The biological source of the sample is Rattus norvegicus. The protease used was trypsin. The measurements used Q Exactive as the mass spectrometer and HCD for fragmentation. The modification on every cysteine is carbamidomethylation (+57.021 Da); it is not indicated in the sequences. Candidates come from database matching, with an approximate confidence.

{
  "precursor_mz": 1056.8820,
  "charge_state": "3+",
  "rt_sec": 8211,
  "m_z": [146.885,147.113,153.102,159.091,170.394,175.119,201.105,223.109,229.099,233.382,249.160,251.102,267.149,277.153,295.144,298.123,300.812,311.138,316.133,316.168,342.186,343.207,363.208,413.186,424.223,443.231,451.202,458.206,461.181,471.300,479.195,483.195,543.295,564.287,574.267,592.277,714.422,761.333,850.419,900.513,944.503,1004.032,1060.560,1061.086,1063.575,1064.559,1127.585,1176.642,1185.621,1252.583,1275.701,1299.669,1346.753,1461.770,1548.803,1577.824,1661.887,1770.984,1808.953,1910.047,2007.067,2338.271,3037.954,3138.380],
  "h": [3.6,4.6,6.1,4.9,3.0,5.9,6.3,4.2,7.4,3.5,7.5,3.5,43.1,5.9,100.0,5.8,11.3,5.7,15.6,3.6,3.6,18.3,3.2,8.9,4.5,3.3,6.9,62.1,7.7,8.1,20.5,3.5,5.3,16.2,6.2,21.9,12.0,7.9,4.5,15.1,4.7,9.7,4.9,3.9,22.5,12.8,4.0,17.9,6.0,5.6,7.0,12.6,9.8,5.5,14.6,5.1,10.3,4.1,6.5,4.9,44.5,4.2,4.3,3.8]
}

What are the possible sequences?
- FFYLPMSYLPTFLSDAVIYWGSVKPAR: 99%

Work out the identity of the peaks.
159.091 immonium W | 175.119 y1 | 201.105 int. PM-CO | 229.099 int. PM | 249.160 int. YL-CO | 251.102 int. SY | 267.149 a2 | 277.153 int. YL | 295.144 b2 | 311.138 int. FY | 316.133 int. PMS | 343.207 y3 | 424.223 int. FYL | 458.206 b3 | 471.300 y4 | 479.195 int. PMSY | 592.277 int. PMSYL | 714.422 y7 | 900.513 y8 | 1004.032 y18++ | 1060.560 y19++ | 1063.575 y9 | 1176.642 y10 | 1185.621 y21++ | 1275.701 y11 | 1299.669 y23++ | 1346.753 y12 | 1461.770 y13 | 1548.803 y14 | 1661.887 y15 | 1808.953 y16 | 2007.067 y18

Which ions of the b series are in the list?
b2 and b3.

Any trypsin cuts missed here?
None were missed.